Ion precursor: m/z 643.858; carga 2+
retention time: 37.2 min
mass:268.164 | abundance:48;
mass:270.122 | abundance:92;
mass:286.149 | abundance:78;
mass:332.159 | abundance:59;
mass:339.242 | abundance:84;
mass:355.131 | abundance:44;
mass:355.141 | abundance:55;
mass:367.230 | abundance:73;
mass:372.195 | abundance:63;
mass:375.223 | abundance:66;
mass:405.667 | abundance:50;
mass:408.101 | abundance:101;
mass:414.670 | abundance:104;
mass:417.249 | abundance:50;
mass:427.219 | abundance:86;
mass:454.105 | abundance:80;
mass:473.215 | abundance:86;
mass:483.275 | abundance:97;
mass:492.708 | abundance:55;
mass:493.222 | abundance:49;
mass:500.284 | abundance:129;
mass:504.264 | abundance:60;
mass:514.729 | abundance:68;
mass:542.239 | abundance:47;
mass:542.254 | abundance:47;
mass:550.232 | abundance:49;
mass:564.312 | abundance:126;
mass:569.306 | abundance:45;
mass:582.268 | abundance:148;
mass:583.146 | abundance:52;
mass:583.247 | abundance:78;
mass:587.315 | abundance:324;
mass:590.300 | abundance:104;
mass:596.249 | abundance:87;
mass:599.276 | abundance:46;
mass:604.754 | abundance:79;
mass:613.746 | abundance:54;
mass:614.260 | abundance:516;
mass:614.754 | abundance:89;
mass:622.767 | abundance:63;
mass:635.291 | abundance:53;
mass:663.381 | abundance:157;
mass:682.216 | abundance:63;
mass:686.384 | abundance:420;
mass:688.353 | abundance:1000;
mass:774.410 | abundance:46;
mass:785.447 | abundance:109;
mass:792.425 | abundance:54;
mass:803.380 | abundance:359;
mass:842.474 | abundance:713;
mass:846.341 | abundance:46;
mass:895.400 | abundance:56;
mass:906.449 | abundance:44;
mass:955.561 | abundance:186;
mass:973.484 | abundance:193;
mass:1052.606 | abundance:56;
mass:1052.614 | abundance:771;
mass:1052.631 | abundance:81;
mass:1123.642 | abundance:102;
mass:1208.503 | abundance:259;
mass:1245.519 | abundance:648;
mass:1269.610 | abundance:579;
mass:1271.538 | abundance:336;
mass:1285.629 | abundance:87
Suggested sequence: YAPIGVVSPLDR
Match probability: 0.99
PTMs: none
Molecular formula: C59H95N15O17
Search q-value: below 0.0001
Source protein: UDP-N-acetylglucosamine 4,6-dehydratase/UDP-D-quinovosamine 4-dehydrogenase (CCNA_03316, A0A0H3CEK5)
Residues: 167-178
Protein's organism: Caulobacter vibrioides
Observed mass: 1285.701 Da
Explained peaks: PIG internal 268.164, b3 332.159, y4 500.284, y5-H2O 569.306, y5 587.315, y6 686.384, y7 785.447, y8 842.474, y9 955.561, y10 1052.606, y11 1123.642

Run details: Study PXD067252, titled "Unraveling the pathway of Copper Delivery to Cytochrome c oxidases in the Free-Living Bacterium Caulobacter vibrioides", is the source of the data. Taxon: Caulobacter vibrioides NA1000. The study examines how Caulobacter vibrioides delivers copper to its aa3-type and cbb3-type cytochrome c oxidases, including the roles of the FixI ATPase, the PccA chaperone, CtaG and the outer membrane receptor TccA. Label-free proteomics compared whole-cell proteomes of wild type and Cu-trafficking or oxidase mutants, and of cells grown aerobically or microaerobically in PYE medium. Sample conditions: strain: NA1000; material: whole cells. Digested with trypsin. Recorded on timsTOF Pro.